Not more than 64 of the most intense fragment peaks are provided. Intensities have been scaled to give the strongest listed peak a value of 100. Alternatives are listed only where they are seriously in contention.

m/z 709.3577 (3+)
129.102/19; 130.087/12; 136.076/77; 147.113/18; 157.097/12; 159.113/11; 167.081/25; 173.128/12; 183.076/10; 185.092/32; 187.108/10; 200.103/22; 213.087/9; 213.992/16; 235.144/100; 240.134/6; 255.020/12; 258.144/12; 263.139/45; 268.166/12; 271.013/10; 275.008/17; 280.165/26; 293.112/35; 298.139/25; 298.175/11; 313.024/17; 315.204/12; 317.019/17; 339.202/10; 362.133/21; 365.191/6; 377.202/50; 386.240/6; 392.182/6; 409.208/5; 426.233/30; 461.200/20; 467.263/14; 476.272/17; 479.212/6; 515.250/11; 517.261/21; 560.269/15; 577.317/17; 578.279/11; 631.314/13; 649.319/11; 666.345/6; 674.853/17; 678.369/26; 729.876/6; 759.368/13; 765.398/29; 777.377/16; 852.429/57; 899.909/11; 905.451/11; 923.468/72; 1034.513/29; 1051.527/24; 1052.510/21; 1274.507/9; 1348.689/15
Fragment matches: y1 +K 147.113, y3 +TE 377.202, y4 +V 476.272, y5 +T 577.317, y6 +T 678.369, y7 +S 765.398, y8 +S 852.429, y9 +A 923.468, y10 +Q 1051.527, y13 +PSI 1348.689, y13²⁺ 674.853, b2 +VY 263.139, b3 +E 392.182, b4 +S 479.212, b5 +V 578.279, b6 +A 649.319, b7 +Q 777.377, y1-H2O 129.102, y1-NH3 130.087, y2-H2O 258.144, y9-H2O 905.451, y10-NH3 1034.513, y10-H2O²⁺ 517.261, y13-NH3²⁺ 666.345, y14-H2O²⁺ 729.876, b4-H2O 461.200, b5-H2O 560.269, b6-H2O 631.314, b7-H2O 759.368, a2 235.144, PS-CO internal 157.097, SV-CO internal 159.113, PS-H2O internal 167.081, PS internal 185.092, SV internal 187.108, AQ internal 200.103, PSI-H2O internal 280.165, YE internal 293.112, PSI internal 298.175, QPSI internal 426.233, imm Y 136.076
Best candidate: VYESVAQPSIQASSTTVTEK with an M+1 precursor (confidence 90%)
Chemical formula: C91H149N23O35
Explained intensity: 78%
Bonds covered: 15 of 19
Protein: Cell adhesion molecule CEACAM21 (CEACAM21, Q3KPI0)
Location: 140-159
Protein's organism: Homo sapiens
Residues the ladder does not order: V1-Y2, P8-I10, T18-E19

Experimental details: The sample was prepared from Homo sapiens. Cleaved with trypsin. Fragmented by HCD.